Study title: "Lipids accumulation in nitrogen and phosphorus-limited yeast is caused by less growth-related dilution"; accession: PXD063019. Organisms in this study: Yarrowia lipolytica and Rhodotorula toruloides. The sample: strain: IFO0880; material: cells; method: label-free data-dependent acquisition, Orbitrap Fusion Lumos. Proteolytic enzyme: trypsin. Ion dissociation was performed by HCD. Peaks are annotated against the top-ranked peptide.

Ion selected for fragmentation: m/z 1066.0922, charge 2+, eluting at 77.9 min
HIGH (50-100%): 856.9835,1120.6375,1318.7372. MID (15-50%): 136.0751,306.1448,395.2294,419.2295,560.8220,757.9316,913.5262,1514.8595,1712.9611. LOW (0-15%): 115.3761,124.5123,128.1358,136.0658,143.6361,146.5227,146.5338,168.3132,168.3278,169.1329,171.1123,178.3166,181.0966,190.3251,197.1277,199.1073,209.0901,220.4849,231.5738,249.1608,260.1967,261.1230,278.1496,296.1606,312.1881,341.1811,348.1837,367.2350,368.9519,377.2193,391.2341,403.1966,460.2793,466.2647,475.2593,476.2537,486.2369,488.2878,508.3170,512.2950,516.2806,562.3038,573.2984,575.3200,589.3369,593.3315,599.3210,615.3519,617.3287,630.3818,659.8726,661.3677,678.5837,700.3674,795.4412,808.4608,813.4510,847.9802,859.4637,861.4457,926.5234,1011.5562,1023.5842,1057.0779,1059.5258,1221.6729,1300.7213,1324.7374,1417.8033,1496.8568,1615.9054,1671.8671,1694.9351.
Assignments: Y immonium 136.0751; int. PV-CO 169.1329; int. AV 171.1123; int. PT-H2O 181.0966; int. PV 197.1277; int. PT 199.1073; y2 260.1967; a3 278.1496; int. PTP 296.1606; b3 306.1448; a4 391.2341; int. PTPV 395.2294; b4 419.2295; y4 460.2793; a5 488.2878; y11++ 512.2950; b5 516.2806; y12++ 560.8220; a6 589.3369; int. PTPVPT 593.3315; b6-H2O 599.3210; b6 617.3287; y6 630.3818; y14++ 659.8726; y16++ 757.9316; b8-H2O 795.4412; y17++ 808.4608; b8 813.4510; y18-H2O++ 847.9802; y18++ 856.9835; y19++ 913.5262; y10 926.5234; b10 1011.5562; y11 1023.5842; y12 1120.6375; y14-H2O 1300.7213; y14 1318.7372; y15 1417.8033; y16-H2O 1496.8568; y16 1514.8595; y17 1615.9054; y18-H2O 1694.9351; y18 1712.9611
Call: AAYLPTPVPTPPPAGAAVAELK, 0.99
Chemical formula: C100H159N23O28
Calculated mass: 2130.1725 Da
Matched intensity: 86%
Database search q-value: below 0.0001
Precursor neutral mass: 2130.170 Da
Stretches of unproven order: A1-Y3, P9-T10, P13-A16, A17-V18, A19-E20, L21-K22